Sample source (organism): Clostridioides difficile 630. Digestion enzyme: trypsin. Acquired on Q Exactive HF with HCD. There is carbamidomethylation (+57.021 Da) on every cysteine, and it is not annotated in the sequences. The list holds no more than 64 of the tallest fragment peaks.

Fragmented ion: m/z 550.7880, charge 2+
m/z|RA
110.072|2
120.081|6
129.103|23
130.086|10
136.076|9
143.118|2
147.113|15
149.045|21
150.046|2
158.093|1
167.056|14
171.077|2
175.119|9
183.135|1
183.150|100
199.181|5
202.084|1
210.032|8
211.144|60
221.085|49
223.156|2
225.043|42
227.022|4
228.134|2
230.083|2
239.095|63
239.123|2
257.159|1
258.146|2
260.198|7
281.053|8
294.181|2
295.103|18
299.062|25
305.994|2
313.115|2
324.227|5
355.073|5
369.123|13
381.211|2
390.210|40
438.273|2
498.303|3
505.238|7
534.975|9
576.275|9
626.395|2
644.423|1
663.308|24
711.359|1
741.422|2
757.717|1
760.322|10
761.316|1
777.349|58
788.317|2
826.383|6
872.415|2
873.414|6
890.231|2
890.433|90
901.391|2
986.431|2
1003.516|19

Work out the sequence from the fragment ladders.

In neutral form, the 2+ precursor at m/z 550.7880 has a mass of 1099.561 Da.

From a start of water plus a proton (19.018), the y ions read from the C-terminal end:
y1 175.119: +156.101 = R
y? 390.210: +215.091 = a gap that could be N + T, or Q + S
y? 505.238: +115.028 = D
y? 576.275: +71.037 = A
y? 663.308: +87.033 = S
y? 777.349: +114.041 = N
y? 890.433: +113.084 = L/I
y? 1003.516: +113.083 = L/I
Taking the last y ion from MH+ leaves 97.05 = P

For the b series, read from the N-terminus and start from a proton (1.007):
b2 211.144: +210.137 = a gap that could be L/I + P
b3 324.227: +113.083 = L/I
b4 438.273: +114.046 = N

Partial sequence: PLLNSAD[215.091]R. Each L may be isoleucine.

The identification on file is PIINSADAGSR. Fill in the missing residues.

Gap 215.091 -> AGS (215.091)
Calculated mass 1099.562 Da; observed 1099.561 Da.

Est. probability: 99%
Ion assignments:
* 158.093 = y1-NH3
* 175.119 = y1
* 183.150 = a2
* 202.084 = int. NS
* 211.144 = b2
* 228.134 = int. IN
* 324.227 = b3
* 390.210 = y4
* 438.273 = b4
* 505.238 = y5
* 576.275 = y6
* 663.308 = y7
* 760.322 = y8-NH3
* 777.349 = y8
* 872.415 = y9-H2O
* 873.414 = y9-NH3
* 890.433 = y9
* 1003.516 = y10